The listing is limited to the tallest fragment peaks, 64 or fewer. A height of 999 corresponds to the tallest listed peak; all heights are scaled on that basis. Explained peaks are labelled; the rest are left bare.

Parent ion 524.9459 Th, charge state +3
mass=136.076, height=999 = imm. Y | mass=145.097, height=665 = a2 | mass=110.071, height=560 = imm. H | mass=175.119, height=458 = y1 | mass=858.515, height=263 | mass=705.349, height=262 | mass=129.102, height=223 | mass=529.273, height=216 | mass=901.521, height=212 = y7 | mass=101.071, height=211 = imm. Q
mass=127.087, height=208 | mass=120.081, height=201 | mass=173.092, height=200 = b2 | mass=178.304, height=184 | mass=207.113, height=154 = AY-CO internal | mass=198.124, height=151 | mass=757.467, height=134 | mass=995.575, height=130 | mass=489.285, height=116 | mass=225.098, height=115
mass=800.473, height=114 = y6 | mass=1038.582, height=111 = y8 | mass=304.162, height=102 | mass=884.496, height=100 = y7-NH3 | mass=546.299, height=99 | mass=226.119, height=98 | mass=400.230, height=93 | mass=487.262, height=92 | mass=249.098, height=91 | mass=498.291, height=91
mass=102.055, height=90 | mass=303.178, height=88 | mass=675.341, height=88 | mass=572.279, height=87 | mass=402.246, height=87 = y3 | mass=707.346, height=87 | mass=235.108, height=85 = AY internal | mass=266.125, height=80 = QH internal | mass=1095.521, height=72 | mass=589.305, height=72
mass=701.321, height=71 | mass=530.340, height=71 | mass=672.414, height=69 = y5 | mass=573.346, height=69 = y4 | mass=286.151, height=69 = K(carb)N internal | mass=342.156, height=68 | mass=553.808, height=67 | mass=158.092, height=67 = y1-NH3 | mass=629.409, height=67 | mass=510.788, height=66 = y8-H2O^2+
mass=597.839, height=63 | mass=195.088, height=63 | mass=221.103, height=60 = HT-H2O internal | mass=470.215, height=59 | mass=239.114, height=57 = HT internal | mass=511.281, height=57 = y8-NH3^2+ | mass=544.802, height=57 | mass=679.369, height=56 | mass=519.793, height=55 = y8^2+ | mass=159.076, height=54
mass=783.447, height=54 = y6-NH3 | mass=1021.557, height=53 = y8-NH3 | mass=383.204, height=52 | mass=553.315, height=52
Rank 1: TAYAQHTQVK(carb)NIR
ID confidence: 65%
Close rivals: (carb)-TAYAQHTQVKNIR, 10%
The fragments leave the site open.

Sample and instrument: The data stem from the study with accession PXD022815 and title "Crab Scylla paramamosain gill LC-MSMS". Origin (species): Scylla paramamosain. Digestion was done with trypsin. Note that the data were acquired on Orbitrap Fusion Lumos with HCD fragmentation.